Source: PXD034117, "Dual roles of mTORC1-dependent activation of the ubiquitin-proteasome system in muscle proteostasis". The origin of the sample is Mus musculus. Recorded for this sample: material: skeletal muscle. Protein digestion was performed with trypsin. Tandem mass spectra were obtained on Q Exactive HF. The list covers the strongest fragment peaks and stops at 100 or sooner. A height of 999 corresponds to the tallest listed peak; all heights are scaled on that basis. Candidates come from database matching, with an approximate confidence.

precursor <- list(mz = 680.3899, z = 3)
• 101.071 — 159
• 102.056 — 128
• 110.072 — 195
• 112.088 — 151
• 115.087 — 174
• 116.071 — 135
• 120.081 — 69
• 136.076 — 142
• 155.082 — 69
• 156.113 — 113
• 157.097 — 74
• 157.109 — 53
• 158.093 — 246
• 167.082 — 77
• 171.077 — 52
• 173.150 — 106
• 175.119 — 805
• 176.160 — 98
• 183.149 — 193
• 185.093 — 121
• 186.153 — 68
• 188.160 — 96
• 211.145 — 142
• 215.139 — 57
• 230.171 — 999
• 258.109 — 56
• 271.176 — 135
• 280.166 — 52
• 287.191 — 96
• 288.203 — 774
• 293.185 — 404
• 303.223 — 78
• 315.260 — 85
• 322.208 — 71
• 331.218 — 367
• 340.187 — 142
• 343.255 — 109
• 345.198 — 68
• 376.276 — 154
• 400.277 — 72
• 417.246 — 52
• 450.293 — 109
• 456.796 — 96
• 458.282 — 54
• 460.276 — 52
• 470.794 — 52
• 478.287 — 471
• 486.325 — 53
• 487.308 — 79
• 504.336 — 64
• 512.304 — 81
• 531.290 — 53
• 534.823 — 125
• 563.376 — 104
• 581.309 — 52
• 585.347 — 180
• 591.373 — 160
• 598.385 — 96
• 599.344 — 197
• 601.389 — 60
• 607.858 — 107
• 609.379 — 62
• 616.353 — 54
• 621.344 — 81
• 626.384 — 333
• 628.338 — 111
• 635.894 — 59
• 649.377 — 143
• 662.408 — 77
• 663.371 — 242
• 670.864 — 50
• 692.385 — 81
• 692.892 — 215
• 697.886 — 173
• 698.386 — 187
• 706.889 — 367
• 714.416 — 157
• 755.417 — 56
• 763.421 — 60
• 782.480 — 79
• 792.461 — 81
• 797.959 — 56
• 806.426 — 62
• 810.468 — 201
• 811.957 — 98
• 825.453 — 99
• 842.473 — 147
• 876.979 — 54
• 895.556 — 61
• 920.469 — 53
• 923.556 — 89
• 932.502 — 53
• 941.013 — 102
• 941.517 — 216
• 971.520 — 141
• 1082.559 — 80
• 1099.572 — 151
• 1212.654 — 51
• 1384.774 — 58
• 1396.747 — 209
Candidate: [+229.1629]-LGSRPSIQEQSPLELR (high, 99%)
Chemical formula: C85[13C]4H152N25[15N]O28 | Calculated mass: 2038.1374 Da | Share of listed intensity explained: 51% | Backbone bonds with an ion: 14 of 15 | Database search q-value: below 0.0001 | Protein: Xin actin-binding repeat-containing protein 1 (Xirp1, O70373) | Residues: 203-218 | Protein's organism: Mus musculus | Order not shown by the fragments: P5-S6
Marked peaks:
101.071 immonium Q
102.056 immonium E
112.088 immonium R-NH3
157.109 y1-H2O
158.093 y1-NH3
175.119 y1
230.171 tag ion
271.176 y2-NH3
288.203 y2
315.260 a1
322.208 b4++
340.187 internal-PLE
343.255 b1
400.277 b2
417.246 y3
470.794 b7++
487.308 b3
534.823 b8++
599.344 b9++
609.379 y5-H2O
626.384 b4-NH3
663.371 b10++
697.886 b11-H2O++
698.386 b11-H2O++ 13C
706.889 b11++
714.416 y6
755.417 b12++
810.468 b6-NH3
811.957 b13++
825.453 y7-NH3
842.473 y7
923.556 b7-NH3
971.520 y8
1082.559 y9-NH3
1099.572 y9
1212.654 y10
1396.747 y12